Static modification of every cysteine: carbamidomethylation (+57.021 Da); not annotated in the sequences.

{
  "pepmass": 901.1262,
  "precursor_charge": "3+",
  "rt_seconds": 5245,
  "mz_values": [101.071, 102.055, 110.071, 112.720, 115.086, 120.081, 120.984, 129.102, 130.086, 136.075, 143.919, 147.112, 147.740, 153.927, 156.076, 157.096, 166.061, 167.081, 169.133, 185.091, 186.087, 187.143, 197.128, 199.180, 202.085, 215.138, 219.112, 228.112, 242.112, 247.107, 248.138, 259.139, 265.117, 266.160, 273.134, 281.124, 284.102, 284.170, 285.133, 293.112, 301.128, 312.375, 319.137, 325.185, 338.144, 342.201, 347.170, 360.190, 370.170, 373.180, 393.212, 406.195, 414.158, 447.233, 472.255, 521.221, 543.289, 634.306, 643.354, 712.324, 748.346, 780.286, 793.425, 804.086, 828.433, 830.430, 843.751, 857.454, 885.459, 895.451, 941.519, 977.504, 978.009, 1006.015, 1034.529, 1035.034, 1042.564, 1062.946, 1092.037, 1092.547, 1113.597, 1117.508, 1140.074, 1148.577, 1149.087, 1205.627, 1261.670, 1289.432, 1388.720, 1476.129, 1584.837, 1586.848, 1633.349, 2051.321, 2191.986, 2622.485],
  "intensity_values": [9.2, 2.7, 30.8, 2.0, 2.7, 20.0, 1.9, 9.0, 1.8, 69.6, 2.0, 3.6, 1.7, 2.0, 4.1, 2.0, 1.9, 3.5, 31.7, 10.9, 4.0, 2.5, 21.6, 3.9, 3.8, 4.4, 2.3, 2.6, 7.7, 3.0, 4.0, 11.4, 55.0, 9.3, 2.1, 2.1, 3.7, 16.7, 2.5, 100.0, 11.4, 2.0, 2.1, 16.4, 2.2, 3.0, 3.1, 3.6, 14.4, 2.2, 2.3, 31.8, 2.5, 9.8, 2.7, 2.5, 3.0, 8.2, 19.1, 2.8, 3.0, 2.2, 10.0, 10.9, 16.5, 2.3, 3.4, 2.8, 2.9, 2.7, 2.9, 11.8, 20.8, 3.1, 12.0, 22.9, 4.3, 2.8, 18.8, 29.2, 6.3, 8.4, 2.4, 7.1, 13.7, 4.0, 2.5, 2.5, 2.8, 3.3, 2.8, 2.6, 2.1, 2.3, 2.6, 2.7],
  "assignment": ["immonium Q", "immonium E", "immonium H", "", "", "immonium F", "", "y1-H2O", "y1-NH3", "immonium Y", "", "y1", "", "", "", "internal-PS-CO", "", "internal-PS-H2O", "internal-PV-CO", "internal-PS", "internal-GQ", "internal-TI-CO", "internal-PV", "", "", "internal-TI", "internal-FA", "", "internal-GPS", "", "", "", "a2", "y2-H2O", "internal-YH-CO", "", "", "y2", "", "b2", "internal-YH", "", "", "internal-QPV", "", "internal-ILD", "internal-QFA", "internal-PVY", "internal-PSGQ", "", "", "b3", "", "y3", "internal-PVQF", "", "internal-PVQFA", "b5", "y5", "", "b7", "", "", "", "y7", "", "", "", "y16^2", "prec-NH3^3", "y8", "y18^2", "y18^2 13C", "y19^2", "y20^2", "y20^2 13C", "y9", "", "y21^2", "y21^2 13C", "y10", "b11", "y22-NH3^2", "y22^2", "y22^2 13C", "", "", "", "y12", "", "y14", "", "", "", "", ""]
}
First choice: YEILDGGPSGQPVQFATIGQPVYHK (very strong, 99%)
PTMs: none
Monoisotopic mass: 2700.3548 Da
Precursor error: +0.7 ppm
Cleavages seen: 17 of 24
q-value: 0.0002
Protein: Bm2821 (Bm2821, A0A0H5S484)
Measured neutral mass: 2700.357 Da

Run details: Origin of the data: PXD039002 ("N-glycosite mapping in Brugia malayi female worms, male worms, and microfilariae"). The origin of the sample is Brugia malayi. Sample conditions: material: whole worms; time: adult female; treatment: PNGase F deglycosylation in 18O water; extract: total tryptic peptides (no enrichment). Digestion protease: trypsin. Spectra were recorded on Q Exactive using HCD fragmentation.